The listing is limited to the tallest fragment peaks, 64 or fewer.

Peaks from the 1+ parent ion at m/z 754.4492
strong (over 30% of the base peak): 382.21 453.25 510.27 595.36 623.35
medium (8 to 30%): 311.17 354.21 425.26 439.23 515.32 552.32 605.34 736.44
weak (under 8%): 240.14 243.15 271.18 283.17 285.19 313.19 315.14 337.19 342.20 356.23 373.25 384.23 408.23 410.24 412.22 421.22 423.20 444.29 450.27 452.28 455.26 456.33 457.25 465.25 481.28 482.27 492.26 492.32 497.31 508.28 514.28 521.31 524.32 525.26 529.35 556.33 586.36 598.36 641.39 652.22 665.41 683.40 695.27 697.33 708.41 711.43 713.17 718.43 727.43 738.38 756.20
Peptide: APAAAAGLL, firm, 99%
Modified residues: none | Theoretical neutral mass: 753.4385 Da | Precursor mass error: +4.6 ppm | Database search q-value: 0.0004 | Protein match: Mitogen-activated protein kinase kinase kinase 1 (MAP3K1, Q13233) | Location: 36-44 | Protein's organism: Homo sapiens
What each peak is: 623.35 = b(8), 510.27 = b(7), 595.36 = a(8), 453.25 = b(6), 382.21 = b(5), 311.17 = b(4), 736.44 = parent-H2O, 439.23 = PAAAAG internal, 425.26 = a(6), 354.21 = a(5), 605.34 = b(8)-H2O, 515.32 = y(6), 482.27 = a(7), 444.29 = y(5), 683.40 = y(8), 313.19 = AAGL internal, 283.17 = a(4), 492.26 = b(7)-H2O, 586.36 = y(7), 240.14 = b(3), 373.25 = y(4)

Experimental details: Source organism: Homo sapiens. Experimental condition: material: pancreatic islets; clinical group: non-diabetic donor; treatment: none (untreated); extract: HLA class I-bound peptides (W6/32 immunoprecipitation). The experiment did not involve protease digestion of the sample. Measurements were performed with timsTOF SCP as the instrument.